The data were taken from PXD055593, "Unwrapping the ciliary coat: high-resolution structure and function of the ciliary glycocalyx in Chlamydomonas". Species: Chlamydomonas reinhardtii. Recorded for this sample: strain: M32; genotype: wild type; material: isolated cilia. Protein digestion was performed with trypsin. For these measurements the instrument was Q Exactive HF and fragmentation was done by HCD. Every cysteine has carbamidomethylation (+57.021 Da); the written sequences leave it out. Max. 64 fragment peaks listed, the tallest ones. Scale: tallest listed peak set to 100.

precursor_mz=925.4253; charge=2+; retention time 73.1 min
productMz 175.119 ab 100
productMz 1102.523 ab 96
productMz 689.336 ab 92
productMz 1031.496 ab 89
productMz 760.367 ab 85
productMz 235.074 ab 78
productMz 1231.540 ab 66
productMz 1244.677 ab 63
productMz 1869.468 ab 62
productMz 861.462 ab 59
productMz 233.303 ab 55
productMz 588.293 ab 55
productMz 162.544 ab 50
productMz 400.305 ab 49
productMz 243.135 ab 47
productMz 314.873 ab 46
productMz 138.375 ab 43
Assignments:
* 175.119 = y1
* 689.336 = y9
* 760.367 = y10
* 1031.496 = y13
* 1102.523 = y14
* 243.135 = b2
* 235.074 = SM[+15.9949] internal
Possible peptides: {"LESM[+15.9949]AAEAAEAAAGGGGGTGR": "probable"}
Monoisotopic mass: 1848.8272 Da | Error: +4.8 ppm | Backbone bonds with an ion: 6 of 20 | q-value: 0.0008 | Protein match: Uncharacterized protein (CHLRE_14g624900v5, A8IUF4) | Position in protein: 126-146 | Species: Chlamydomonas reinhardtii | Precursor neutral mass: 1848.836 Da | Order not fixed by the main ion series: L1-E2, S3-E7, A9-A11, A13-G20